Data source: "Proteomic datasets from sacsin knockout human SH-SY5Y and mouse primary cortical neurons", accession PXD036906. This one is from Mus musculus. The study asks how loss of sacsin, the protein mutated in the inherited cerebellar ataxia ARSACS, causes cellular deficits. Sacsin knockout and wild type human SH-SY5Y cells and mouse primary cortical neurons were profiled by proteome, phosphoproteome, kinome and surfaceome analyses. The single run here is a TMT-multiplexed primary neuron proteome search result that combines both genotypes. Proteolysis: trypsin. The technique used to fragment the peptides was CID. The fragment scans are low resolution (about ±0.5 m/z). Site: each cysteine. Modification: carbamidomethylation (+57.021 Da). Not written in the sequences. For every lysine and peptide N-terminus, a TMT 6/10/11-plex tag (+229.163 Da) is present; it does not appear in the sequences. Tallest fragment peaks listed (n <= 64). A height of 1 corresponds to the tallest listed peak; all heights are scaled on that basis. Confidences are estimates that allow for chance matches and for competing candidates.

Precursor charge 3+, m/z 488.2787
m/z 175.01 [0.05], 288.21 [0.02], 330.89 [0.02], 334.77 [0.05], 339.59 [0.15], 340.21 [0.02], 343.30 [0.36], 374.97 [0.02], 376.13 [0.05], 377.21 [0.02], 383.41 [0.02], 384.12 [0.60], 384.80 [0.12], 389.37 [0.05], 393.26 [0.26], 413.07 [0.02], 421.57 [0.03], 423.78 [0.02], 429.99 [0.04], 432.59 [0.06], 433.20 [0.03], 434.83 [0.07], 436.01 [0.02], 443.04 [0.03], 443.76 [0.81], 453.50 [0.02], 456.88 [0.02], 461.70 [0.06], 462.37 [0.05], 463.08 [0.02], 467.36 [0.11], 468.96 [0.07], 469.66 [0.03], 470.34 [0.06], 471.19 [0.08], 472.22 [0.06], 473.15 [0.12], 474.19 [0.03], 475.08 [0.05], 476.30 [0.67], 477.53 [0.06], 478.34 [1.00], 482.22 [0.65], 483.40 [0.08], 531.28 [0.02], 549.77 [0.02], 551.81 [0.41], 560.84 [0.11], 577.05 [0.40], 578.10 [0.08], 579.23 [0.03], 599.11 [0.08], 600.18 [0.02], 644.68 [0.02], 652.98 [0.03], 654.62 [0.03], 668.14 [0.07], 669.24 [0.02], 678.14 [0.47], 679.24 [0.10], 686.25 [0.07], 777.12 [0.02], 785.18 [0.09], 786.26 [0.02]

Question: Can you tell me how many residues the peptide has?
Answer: 13 residues.

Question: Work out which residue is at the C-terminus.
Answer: The residue is arginine (R).

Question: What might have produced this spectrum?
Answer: GVGGVSVTSFPAR
Reliability: very strong, 99%

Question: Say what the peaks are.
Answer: 175.01 (y1) | 339.59 (y6^2) | 343.30 (y3 or b6^2) | 384.12 (b7-H2O^2) | 393.26 (b7^2) | 432.59 (y8^2) | 443.04 (b3) | 443.76 (b8^2) | 473.15 (y4-NH3 or y9-H2O^2) | 478.34 (b9-H2O^2) | 551.81 (b10-H2O^2) | 560.84 (b10^2) | 577.05 (y5) | 578.10 (y5+i) | 599.11 (b5) | 600.18 (b5+i) | 644.68 (b12^2) | 678.14 (y6) | 679.24 (y6+i) | 686.25 (b6) | 785.18 (b7) | 786.26 (b7+i)